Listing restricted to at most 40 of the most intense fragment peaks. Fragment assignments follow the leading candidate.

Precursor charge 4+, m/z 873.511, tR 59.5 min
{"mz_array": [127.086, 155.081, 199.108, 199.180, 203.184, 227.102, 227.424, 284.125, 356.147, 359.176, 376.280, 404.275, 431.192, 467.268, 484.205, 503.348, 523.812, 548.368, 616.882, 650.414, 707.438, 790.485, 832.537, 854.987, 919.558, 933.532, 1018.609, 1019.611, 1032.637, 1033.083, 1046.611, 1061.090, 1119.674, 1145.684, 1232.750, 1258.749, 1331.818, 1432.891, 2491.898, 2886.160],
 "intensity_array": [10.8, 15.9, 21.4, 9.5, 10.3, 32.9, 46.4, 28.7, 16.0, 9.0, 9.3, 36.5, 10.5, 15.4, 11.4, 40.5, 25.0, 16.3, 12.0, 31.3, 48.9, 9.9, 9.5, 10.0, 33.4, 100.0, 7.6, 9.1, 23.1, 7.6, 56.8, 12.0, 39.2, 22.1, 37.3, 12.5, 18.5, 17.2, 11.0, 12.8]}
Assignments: 548.368 y_2; 832.537 y_5; 919.558 y_6; 1032.637 y_7; 1119.674 y_8; 1232.750 y_9; 616.882 y_9^2; 1331.818 y_10; 1432.891 y_11; 790.485 y_12^2; 404.275 b_1; 503.348 b_2; 650.414 b_3; 707.438 b_4; 933.532 b_6; 1046.611 b_7; 1145.684 b_8; 1258.749 b_9; 376.280 a_1; 127.086 GP-CO internal; 155.081 GP internal; 199.108 PE-CO internal; 227.102 PE internal; 284.125 GPE internal; 431.192 FGPE internal; 484.205 PEEQ internal
Potential peptides: {"[iTRAQ8plex]-VVFGPELVLLGPEEQFTVLSLSAGRPK[iTRAQ8plex]": "99%"}
Modified residues: an iTRAQ 8-plex tag on the N-terminus and an iTRAQ 8-plex tag on K27
Molecular formula: C148[13C]14H264N38[15N]2O44
Share of listed intensity explained: 78%
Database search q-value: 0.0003
Protein match: Major vault protein (MVP, A0A452DVK6)
Location: 480-506
Protein's organism: Capra hircus
Measured neutral mass: 3490.015 Da
Residues the ladder does not order: P5-E6, L10-Q15, A23-R25, P26-K27

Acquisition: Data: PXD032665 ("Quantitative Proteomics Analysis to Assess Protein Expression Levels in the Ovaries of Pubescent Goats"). The biological source of the sample is Capra hircus. Recorded for this sample: strain: Anhui white goat; material: ovary; itraq mix: prepubertal and pubertal ovaries. Proteins were subjected to digestion with trypsin. Tandem mass spectra were obtained on Q Exactive HF.